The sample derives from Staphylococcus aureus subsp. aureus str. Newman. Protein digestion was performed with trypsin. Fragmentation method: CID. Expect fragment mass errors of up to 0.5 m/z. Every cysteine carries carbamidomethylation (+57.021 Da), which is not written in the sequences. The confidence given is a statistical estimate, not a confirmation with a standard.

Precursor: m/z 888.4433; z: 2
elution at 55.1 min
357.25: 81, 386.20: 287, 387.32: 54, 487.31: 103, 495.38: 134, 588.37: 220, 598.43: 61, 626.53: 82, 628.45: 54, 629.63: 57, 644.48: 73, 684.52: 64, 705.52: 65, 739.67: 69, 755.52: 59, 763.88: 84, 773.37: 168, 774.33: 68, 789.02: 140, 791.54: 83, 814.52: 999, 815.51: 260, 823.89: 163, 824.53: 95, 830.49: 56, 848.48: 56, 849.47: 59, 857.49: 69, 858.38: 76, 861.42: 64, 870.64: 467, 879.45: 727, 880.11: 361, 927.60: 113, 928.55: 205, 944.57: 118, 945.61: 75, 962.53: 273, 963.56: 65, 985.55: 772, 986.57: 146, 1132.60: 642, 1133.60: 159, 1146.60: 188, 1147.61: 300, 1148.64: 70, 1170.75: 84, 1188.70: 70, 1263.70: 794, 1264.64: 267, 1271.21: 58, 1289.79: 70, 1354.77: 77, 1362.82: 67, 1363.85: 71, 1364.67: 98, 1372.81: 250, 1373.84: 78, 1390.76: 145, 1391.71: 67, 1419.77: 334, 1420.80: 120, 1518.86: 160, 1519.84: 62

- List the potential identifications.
  EKVGVMFGNPETTPGGR (confidence 99%)

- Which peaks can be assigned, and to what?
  [(386.20, "y4+"), (487.31, "y5+"), (588.37, "y6+"), (814.52, "y8+"), (928.55, "y9+"), (985.55, "y10+"), (1132.60, "y11+"), (1263.70, "y12+"), (1419.77, "y14+"), (1518.86, "y15+"), (823.89, "y16++"), (357.25, "b3+"), (644.48, "b6+"), (791.54, "b7+"), (848.48, "b8+"), (962.53, "b9+"), (1188.70, "b11+"), (1289.79, "b12+"), (1390.76, "b13+"), (495.38, "b5-H2O+"), (626.53, "b6-H2O+"), (830.49, "b8-H2O+"), (944.57, "b9-H2O+"), (1372.81, "b13-H2O+"), (773.37, "b7-H2O+ or b15++"), (879.45, "precursor-H2O++"), (387.32, "y4+ isotope"), (815.51, "y8+ isotope"), (963.56, "b9+ isotope"), (986.57, "y10+ isotope"), (1133.60, "y11+ isotope"), (1264.64, "y12+ isotope"), (1391.71, "b13+ isotope"), (1420.80, "y14+ isotope"), (1519.84, "y15+ isotope")]